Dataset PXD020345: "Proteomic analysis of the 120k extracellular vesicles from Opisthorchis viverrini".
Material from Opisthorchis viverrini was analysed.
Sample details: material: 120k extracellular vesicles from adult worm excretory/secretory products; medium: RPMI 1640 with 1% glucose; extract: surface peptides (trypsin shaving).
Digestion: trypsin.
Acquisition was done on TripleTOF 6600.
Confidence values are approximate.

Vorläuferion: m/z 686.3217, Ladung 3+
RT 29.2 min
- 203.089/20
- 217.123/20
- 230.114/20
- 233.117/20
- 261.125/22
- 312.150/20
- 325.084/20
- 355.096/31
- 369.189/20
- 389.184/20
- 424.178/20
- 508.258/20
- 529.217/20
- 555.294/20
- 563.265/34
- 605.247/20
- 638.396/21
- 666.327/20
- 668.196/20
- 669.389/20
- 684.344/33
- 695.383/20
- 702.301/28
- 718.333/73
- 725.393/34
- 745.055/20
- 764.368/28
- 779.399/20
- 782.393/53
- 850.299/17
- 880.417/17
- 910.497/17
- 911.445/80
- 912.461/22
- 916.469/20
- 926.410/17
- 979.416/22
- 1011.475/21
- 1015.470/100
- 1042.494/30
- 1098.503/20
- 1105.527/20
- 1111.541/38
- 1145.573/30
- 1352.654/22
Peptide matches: {"M(+15.99)IQSELPEAMEGSAVSYAK": 0.90}
PTMs: oxidation on M1; Elemental formula: C87H141N21O32S2; Calculated monoisotopic mass: 2055.9493 Da; Precursor mass error: -2.9 ppm; Share of listed intensity explained: 33%; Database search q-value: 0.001; Source protein: Dynein light chain type 1 (X801_02218, A0A1S8X594); Residues whose order the peaks leave open: M1-I2, S4-L6, P7-A9, S13-K19
Peak identities:
725.393,y7
782.393,y8
911.445,y9
1042.494,y10
261.125,b2
389.184,b3
718.333,b6
1015.470,b9